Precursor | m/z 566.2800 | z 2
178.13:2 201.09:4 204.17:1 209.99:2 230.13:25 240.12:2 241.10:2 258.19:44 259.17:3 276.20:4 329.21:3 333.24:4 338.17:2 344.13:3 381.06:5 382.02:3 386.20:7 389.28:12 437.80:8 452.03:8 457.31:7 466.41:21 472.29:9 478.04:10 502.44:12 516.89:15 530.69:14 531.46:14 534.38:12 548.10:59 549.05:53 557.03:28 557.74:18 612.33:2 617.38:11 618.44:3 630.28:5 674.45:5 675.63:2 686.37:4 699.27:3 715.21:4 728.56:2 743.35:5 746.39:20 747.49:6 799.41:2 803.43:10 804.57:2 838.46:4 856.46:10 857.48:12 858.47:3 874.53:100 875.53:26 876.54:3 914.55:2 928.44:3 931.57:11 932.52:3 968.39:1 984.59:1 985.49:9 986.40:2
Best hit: unassigned

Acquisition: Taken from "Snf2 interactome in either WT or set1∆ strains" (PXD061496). The sample was sourced from Saccharomyces cerevisiae. Recorded for this sample: material: Snf2-GFP affinity purification; extract: GFP nanobody pull-down, in-gel trypsin digest. Protein cleavage by trypsin. Data acquired on Orbitrap Fusion. MS2 resolution: low (0.5 m/z tolerance).